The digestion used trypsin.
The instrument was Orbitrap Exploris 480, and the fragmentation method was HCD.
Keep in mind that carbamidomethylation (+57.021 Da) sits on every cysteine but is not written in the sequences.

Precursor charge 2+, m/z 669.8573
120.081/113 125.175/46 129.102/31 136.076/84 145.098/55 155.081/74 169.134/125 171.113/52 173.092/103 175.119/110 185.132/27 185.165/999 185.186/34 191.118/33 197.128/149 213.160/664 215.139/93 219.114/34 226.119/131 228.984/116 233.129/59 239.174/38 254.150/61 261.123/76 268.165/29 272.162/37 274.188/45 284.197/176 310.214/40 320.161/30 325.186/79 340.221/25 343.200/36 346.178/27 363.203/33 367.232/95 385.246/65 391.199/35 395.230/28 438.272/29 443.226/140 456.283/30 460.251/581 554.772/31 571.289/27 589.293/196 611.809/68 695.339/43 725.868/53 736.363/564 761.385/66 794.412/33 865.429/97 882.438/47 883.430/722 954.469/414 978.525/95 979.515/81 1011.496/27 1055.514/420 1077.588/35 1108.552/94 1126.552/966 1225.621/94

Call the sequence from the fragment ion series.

The precursor appears at m/z 669.8573 with charge 2+; its neutral mass is 1337.700 Da.

y ions: C-terminus first, starting mass water plus a proton (19.018):
y1 175.119: +156.101 = R
y3 363.203: +188.084 = possibly S + T (order not shown)
y4 460.251: +97.048 = P
y5 589.293: +129.042 = E
y6 736.363: +147.070 = F
y7 883.430: +147.067 = F
y8 954.469: +71.039 = A
y9 1055.514: +101.045 = T
y10 1126.552: +71.038 = A
y11 1225.621: +99.069 = V
From: last y ion; to: whole peptide (MH+); difference: 113.09 = L/I

b series (read from the N-terminus; start 1.007, a proton):
b2 213.160: +212.153 = possibly L/I + V (order not shown)
b3 284.197: +71.037 = A
b4 385.246: +101.049 = T
b5 456.283: +71.037 = A

These steps get as far as LVATAFFEP{188.084}R, leaving the gaps open. Any L could be I.

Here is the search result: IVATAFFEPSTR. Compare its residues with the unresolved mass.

188.084 Da is ST, whose residues add up to 188.080.
Calculated mass 1337.698 Da; observed 1337.700 Da.

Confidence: 99%
Peak labels:
a2	185.17
y10	1126.55
y7	883.43
b2	213.16
y4	460.25
y6	736.36
y9	1055.51
y8	954.47
y5	589.29
b3	284.20
y4-NH3	443.23
Imm-F	120.08
y1	175.12
AT internal	173.09
b4-H2O	367.23
y11	1225.62
y10-H2O	1108.55
AT-H2O internal	155.08
b4	385.25
VAT-H2O internal	254.15
AT-CO internal	145.10
VA internal	171.11
VAT internal	272.16
VATA internal	343.20
ATAF internal	391.20
AF internal	219.11
y3	363.20
AF-CO internal	191.12
y10-H2O^2	554.77
TAF internal	320.16
b5	456.28
b5-H2O	438.27
y5-H2O	571.29